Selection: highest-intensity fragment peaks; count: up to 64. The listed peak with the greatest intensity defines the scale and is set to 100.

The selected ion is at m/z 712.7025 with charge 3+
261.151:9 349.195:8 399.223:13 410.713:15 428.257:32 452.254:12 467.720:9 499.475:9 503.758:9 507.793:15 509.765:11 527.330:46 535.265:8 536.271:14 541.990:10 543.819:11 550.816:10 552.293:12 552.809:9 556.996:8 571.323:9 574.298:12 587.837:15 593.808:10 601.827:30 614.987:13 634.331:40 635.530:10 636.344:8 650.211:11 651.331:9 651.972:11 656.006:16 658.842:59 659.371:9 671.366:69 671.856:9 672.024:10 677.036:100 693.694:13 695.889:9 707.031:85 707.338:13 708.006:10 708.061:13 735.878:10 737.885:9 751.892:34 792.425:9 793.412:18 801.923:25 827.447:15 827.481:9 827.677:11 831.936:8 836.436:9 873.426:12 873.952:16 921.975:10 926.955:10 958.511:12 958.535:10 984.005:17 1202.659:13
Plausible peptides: none found
Precursor neutral mass: 2135.086 Da

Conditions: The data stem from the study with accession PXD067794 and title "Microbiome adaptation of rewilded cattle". The material is from Bos taurus. The study examines the gut microbiome of a herd of rewilded cattle foraging on forest plants, grasses and seaweeds, using metagenomics, metaproteomics and plant DNA sequencing. Faecal samples from one collection period were analysed by metaproteomics to see which forages are digested and how microbial functions look. Sample conditions: material: feces; setting: rewilded free-ranging herd, forest and coastal foraging; extract: microbial cell protein, in-gel tryptic digest. Digestion: trypsin. The spectra were recorded on timsTOF Pro.